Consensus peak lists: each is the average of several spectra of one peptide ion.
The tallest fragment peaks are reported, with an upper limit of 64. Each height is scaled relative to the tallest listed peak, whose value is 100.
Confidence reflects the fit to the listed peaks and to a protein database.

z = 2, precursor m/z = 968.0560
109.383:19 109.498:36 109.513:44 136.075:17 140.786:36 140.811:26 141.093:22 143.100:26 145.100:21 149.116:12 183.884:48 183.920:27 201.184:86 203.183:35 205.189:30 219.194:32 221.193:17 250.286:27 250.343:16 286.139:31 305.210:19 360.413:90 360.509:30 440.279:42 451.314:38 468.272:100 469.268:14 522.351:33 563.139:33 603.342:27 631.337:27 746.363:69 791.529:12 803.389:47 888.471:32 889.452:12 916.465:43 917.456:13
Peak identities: y1 = 451.314 | y2 = 522.351 | y5 = 791.529 | b1 = 468.272 | b2 = 631.337 | b3 = 746.363 | b4 = 803.389 | b5 = 916.465 | a1 = 440.279 | a2 = 603.342 | a5 = 888.471 | internal-N[Deamidated]GL = 286.139 | immonium Y = 136.075 | intact tag = 305.210 | b1 isotope = 469.268 | b5 isotope = 917.456
ID: [iTRAQ8plex]-YYN[Deamidated]GLIDGLVAK[iTRAQ8plex] (confidence 99%)
Modifications: an iTRAQ 8-plex tag on the N-terminus, deamidation on N3 and an iTRAQ 8-plex tag on K12
Molecular formula: C76[13C]14H143N19[15N]2O25
Explained intensity: 44%
Backbone bonds with an ion: 8 of 11
Protein: Myrosinase 1 (TGG1, P37702)
Protein positions: 138-149
Organism: Arabidopsis thaliana
Stretches of unproven order: I6-D7, G8-V10

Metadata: The origin of the sample is Arabidopsis thaliana. Fragmented using HCD.